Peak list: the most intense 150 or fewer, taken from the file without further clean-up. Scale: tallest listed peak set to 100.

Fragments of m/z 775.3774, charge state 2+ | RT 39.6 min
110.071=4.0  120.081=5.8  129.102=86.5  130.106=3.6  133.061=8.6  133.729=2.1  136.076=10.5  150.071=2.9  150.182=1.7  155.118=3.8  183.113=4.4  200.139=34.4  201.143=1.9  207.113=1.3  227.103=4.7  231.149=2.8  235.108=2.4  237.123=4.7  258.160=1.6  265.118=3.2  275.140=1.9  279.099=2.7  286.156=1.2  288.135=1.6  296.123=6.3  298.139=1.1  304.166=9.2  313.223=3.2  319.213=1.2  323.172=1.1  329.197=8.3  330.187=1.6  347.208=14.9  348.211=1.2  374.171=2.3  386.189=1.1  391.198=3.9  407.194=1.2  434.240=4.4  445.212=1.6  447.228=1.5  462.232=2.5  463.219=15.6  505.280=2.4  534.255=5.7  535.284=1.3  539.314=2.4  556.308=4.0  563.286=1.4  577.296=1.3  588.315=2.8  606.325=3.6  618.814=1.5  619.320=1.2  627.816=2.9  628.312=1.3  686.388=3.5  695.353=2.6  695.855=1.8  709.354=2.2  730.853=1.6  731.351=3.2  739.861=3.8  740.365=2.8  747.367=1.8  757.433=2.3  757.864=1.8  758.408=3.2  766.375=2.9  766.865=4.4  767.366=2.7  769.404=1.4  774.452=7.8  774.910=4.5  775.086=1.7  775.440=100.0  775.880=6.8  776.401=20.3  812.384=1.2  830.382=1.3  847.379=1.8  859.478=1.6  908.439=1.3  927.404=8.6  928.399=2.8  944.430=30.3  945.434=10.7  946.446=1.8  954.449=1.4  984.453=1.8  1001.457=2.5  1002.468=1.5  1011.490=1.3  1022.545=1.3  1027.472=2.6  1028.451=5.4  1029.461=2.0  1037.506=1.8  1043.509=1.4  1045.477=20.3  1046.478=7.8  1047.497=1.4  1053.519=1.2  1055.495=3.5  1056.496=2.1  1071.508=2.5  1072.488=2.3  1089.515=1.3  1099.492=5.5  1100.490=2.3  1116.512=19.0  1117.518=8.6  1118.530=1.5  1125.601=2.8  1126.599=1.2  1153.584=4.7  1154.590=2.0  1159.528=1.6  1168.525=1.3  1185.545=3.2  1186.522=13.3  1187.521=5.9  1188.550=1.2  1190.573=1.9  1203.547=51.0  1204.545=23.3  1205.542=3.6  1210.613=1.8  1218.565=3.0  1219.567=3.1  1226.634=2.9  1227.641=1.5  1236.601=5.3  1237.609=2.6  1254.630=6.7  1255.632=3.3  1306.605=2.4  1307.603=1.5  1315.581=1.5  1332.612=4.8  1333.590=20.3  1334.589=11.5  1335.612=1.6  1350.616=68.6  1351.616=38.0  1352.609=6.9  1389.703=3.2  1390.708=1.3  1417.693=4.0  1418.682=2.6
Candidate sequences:
1. AKFSATPRYMTYN	99%
Modifications: none
Formula: C70H104N18O20S
Monoisotopic mass: 1548.7395 Da
Precursor error: +0.5 ppm
Explained intensity: 58%
Protein's organism: Homo sapiens
Neutral mass: 1548.740 Da
Residues the ladder does not order: none
Fragment annotation: Imm-F = 120.081, y1 = 133.061, Imm-Y = 136.076, b2-NH3 = 183.113, b2 = 200.139, b2 isotope = 201.143, int(FS-CO) = 207.113, int(FS) = 235.108, int(TY-CO) = 237.123, int(TY) = 265.118, y2-NH3 = 279.099, y2 = 296.123, a3 = 319.213, b3-H2O = 329.197, b3 = 347.208, b3 isotope = 348.211, int(FSAT) = 407.194, b4 = 434.240, b5 = 505.280, b10 2+ = 577.296, b6-H2O = 588.315, b6 = 606.325, b11-H2O 2+ = 618.814, b11-H2O 2+ isotope = 619.320, b11 2+ = 627.816, b11 2+ isotope = 628.312, b12 2+ = 709.354, y12-H2O 2+ = 730.853, y12-NH3 2+ = 731.351, y12 2+ = 739.861, y12 2+ isotope = 740.365, parent-H2O 2+ = 766.375, parent-NH3 2+ = 766.865, parent-NH3 2+ isotope = 767.366, y6 = 847.379, b8 = 859.478, y7-NH3 = 927.404, y7 = 944.430, y7 isotope = 945.434, b9 = 1022.545, y8-H2O = 1027.472, y8-NH3 = 1028.451, y8-NH3 isotope = 1029.461, y8 = 1045.477, y8 isotope = 1046.478, y9-NH3 = 1099.492, y9-NH3 isotope = 1100.490, y9 = 1116.512, y9 isotope = 1117.518, y9 2nd isotope = 1118.530, b10 = 1153.584, b10 isotope = 1154.590, y10-H2O = 1185.545, y10-NH3 = 1186.522, y10-NH3 isotope = 1187.521, y10 = 1203.547, y10 isotope = 1204.545, y10 2nd isotope = 1205.542, a11 = 1226.634, a11 isotope = 1227.641, b11 = 1254.630, b11 isotope = 1255.632, y11-H2O = 1332.612, y11-NH3 = 1333.590, y11-NH3 isotope = 1334.589, y11 = 1350.616, y11 isotope = 1351.616, y11 2nd isotope = 1352.609, a12 = 1389.703, a12 isotope = 1390.708, b12 = 1417.693

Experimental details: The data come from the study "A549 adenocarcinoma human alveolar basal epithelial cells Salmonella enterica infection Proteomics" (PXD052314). Species in the dataset: Escherichia coli and Homo sapiens. Take into account that no protease digestion was applied to these peptides. Spectra were recorded on Orbitrap Exploris 480 using HCD fragmentation.